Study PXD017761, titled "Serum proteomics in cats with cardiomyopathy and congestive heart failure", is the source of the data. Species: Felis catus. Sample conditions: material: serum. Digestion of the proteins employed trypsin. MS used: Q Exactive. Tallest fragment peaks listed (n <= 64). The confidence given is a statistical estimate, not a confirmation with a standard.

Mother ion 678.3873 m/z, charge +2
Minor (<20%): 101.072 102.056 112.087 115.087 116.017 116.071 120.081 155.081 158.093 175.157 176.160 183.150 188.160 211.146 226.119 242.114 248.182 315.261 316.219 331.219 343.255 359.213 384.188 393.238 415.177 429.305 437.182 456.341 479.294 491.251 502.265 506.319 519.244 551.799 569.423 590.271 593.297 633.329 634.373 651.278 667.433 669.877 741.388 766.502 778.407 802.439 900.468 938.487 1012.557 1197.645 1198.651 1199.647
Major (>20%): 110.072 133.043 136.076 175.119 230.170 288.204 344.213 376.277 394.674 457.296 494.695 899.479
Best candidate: [TMT6plex]-NLPIVTGPC[Carbamidomethyl]R
Match probability: 99%
Modifications: a TMT 6/10/11-plex tag on the N-terminus and carbamidomethylation on C9 | Molecular formula: C56[13C]4H103N16[15N]O16S | Protein: Protein AMBP (AMBP, E1CJT2) | Protein positions: 288-297 | Protein's organism: Felis catus | Neutral mass: 1354.760 Da | Termini: one end was not made by the enzyme | Order not fixed by the main ion series: P3-I4, T6-C9
Assignments: immonium R-NH3 = 112.087; immonium C(cam) = 133.043; y1-NH3 = 158.093; y1 = 175.119; whole tag = 230.170; a1 = 316.219; b1 = 344.213; y3-NH3 = 415.177; a2 = 429.305; b2 = 457.296; y5 = 590.271; b4 = 667.433; p-NH3^2 = 669.877; b5 = 766.502; y8 = 899.479; y9 = 1012.557